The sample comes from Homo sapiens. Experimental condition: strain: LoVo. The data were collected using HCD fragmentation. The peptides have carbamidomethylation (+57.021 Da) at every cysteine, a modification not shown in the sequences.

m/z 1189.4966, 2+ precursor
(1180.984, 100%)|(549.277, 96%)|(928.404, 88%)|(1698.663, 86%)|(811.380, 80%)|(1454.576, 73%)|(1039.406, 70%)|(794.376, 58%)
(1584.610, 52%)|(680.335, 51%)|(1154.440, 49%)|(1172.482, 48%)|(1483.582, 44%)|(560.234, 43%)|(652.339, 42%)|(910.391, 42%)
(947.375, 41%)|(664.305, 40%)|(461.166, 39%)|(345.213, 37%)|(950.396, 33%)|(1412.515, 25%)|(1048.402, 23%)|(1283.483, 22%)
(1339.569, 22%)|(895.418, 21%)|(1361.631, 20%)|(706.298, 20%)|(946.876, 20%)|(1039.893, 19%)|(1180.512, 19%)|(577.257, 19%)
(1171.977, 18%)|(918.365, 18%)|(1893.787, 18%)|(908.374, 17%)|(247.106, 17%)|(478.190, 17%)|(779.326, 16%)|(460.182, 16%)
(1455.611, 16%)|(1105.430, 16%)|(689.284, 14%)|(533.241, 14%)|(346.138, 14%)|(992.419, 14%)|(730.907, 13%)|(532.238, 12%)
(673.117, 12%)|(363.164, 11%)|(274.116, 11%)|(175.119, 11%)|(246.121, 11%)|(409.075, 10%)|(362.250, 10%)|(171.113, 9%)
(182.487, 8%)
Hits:
- VALSDGHNTAEEDMEDDTSWR (99%)
Modifications: none
Precursor mass error: +0.9 ppm
Share of listed intensity explained: 53%
Bond coverage: 15 of 20
Organism: Homo sapiens
Precursor neutral mass: 2376.979 Da
Order not shown by the fragments: V1-A2, L3-D5, T18-W20
Peak annotations: 171.11 [b2], 175.12 [y1], 246.12 [internal SW-28], 274.12 [internal SW], 549.28 [y4], 652.34 [a7], 664.31 [y5], 680.34 [b7], 779.33 [y6], 794.38 [b8], 895.42 [b9], 908.37 [y7], 918.37 [y15^2+], 946.88 [y16^2+], 947.38 [y16^2+ 13C], 1039.41 [y8], 1154.44 [y9], 1180.51 [p-18^2+], 1180.98 [p-17^2+], 1283.48 [y10], 1339.57 [b13], 1412.52 [y11], 1483.58 [y12], 1584.61 [y13], 1698.66 [y14]